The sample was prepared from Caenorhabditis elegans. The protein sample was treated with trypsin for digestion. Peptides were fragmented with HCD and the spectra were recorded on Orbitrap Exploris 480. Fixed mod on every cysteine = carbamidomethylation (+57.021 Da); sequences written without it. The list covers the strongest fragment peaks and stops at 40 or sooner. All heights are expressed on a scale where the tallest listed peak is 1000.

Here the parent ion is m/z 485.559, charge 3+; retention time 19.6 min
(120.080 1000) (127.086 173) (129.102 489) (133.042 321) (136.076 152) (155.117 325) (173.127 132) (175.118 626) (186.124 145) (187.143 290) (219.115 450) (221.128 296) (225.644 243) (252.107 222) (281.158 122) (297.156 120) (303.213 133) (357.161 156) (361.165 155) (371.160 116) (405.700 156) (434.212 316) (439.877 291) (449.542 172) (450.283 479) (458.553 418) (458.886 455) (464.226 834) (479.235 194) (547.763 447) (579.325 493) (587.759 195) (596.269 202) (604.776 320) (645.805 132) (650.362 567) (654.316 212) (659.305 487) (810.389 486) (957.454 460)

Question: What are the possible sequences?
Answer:
#1 M(+15.99)VNHFCAEFKR	firm

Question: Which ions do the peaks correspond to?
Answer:
m/z 120.080: imm F
m/z 133.042: imm C(cam)
m/z 175.118: y1
m/z 219.115: a2
m/z 225.644: y3++
m/z 252.107: int. NH
m/z 281.158: y4-H2O++
m/z 297.156: b3-CH4SO
m/z 303.213: y2
m/z 405.700: y6++
m/z 434.212: b4-CH4SO
m/z 450.283: y3
m/z 464.226: parent-CH4SO+++
m/z 479.235: y7++
m/z 547.763: y8++
m/z 579.325: y4
m/z 596.269: y9-NH3++
m/z 604.776: y9++
m/z 645.805: y10-NH3++
m/z 650.362: y5
m/z 654.316: y10++
m/z 810.389: y6
m/z 957.454: y7

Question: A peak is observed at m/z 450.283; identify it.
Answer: The m/z 450.283 peak is y3, meaning the last 3 residues (FKR), charge 1+.

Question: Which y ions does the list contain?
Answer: y1, y2, y3, y4, y5, y6, y7, y8, y9 and y10.